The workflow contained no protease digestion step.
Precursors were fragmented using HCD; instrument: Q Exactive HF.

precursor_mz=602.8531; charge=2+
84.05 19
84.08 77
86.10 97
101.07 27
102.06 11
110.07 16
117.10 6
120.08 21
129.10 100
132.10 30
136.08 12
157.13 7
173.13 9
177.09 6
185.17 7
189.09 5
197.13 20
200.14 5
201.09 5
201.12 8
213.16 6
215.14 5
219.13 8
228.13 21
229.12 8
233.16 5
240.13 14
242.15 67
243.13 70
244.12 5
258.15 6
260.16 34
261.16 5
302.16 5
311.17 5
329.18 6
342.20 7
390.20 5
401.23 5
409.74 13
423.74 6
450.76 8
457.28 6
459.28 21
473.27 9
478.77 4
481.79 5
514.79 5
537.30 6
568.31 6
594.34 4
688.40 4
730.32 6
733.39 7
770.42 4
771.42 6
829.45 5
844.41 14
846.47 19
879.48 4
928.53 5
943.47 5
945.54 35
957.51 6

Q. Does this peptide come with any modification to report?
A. None to report.

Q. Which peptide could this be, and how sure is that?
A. KEAKEFLVQL, near certain

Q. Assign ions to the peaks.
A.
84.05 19 imm. E-H2O
84.08 77 imm. K-NH3
86.10 97 imm. L/I
101.07 27 imm. Q
102.06 11 imm. E
110.07 16 ?
117.10 6 ?
120.08 21 imm. F
129.10 100 ?
132.10 30 y1
136.08 12 ?
157.13 7 ?
173.13 9 ?
177.09 6 ?
185.17 7 internal LV-CO
189.09 5 ?
197.13 20 ?
200.14 5 internal AK
201.09 5 internal EA
201.12 8 ?
213.16 6 internal LV
215.14 5 ?
219.13 8 ?
228.13 21 internal VQ
229.12 8 ?
233.16 5 internal FL-CO
240.13 14 b2-H2O
242.15 67 y2-H2O
243.13 70 y2-NH3
244.12 5 ?
258.15 6 b2
260.16 34 y2
261.16 5 internal FL
302.16 5 ?
311.17 5 b3-H2O
329.18 6 b3
342.20 7 y3-NH3
390.20 5 internal EFL
401.23 5 ?
409.74 13 ?
423.74 6 b7++
450.76 8 ?
457.28 6 b4
459.28 21 ?
473.27 9 b8++
478.77 4 ?
481.79 5 ?
514.79 5 ?
537.30 6 b9++
568.31 6 b5-H2O
594.34 4 parent-NH3++
688.40 4 ?
730.32 6 ?
733.39 7 b6
770.42 4 ?
771.42 6 ?
829.45 5 b7-NH3
844.41 14 ?
846.47 19 b7
879.48 4 ?
928.53 5 ?
943.47 5 ?
945.54 35 b8
957.51 6 ?

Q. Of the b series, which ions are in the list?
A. b2, b3, b4, b6, b7, b8 and b9.